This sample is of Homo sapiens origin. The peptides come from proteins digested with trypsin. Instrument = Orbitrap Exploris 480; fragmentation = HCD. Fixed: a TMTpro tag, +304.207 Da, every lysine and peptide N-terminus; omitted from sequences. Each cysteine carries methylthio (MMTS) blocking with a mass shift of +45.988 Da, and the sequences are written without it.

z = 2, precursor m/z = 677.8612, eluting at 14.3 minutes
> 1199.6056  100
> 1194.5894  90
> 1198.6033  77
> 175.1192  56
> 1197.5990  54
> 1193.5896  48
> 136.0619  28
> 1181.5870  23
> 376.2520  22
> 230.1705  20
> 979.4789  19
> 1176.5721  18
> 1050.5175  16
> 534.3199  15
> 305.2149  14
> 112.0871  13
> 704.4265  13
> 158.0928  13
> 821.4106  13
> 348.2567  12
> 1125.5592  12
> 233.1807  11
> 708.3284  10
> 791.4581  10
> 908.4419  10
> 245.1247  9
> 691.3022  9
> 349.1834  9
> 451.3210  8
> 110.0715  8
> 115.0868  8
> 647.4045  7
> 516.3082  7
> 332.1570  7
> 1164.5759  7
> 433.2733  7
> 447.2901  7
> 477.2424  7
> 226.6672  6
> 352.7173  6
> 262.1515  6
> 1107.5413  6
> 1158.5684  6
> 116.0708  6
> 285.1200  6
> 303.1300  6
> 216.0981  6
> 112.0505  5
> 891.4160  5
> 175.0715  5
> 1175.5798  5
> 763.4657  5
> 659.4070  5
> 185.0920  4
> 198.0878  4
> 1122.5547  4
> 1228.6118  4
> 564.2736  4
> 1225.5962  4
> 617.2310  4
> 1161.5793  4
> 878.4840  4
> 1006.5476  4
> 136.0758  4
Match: AASLGSSQSSR (prob. 99%)
Mods: only the fixed ones; Error: -7.0 ppm; Matched intensity: 34%; Cleavages seen: 10 of 10; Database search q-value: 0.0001; Protein match: Isoform 5 of Calpastatin (CAST, P20810-5); Protein positions: 49-59; Taxon: Homo sapiens; Measured neutral mass: 1353.708 Da; Residues the ladder does not order: none
Fragment annotation: imm R-NH3 (112.0871) | y(1)-NH3 (158.0928) | y(1) (175.1192) | y(2)-NH3 (245.1247) | y(2) (262.1515) | internal SSQ-H2O (285.1200) | internal SSQ (303.1300) | tag ion (305.2149) | y(3)-NH3 (332.1570) | a(1) (348.2567) | y(3) (349.1834) | b(1) (376.2520) | b(2) (447.2901) | y(4) (477.2424) | b(3)-H2O (516.3082) | b(3) (534.3199) | y(5) (564.2736) | b(4) (647.4045) | y(7)-NH3 (691.3022) | b(5) (704.4265) | y(7) (708.3284) | a(6) (763.4657) | b(6) (791.4581) | y(8) (821.4106) | b(7) (878.4840) | y(9)-NH3 (891.4160) | y(9) (908.4419) | y(10) (979.4789) | b(8) (1006.5476)